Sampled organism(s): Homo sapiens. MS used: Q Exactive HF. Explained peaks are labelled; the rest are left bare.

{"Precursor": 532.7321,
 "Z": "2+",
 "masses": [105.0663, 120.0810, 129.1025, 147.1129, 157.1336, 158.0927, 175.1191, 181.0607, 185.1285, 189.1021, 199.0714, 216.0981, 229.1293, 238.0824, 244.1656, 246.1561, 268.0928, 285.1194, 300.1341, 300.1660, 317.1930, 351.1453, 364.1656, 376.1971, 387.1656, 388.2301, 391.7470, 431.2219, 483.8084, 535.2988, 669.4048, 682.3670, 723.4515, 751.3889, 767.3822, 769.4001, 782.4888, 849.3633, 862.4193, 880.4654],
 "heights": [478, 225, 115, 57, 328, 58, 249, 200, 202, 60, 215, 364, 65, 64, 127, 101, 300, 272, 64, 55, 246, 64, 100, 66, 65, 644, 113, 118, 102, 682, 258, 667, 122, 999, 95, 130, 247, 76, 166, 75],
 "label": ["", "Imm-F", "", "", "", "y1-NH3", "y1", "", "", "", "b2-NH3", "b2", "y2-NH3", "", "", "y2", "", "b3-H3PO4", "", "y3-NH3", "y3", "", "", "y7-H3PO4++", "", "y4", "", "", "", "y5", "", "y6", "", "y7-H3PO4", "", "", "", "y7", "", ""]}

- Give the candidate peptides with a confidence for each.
  SQS[+79.9663]FFAAAR (99%)

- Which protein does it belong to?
  Insulin receptor substrate 4 (IRS4, O14654), residues 1089 to 1097.

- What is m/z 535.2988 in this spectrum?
  m/z 535.2988, ion y5, the last 5 residues (FAAAR), charge 1+.

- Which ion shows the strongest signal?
  m/z 751.3889 is y7-H3PO4: the last 7 residues (SFFAAAR), charge 1+ after loss of phosphoric acid.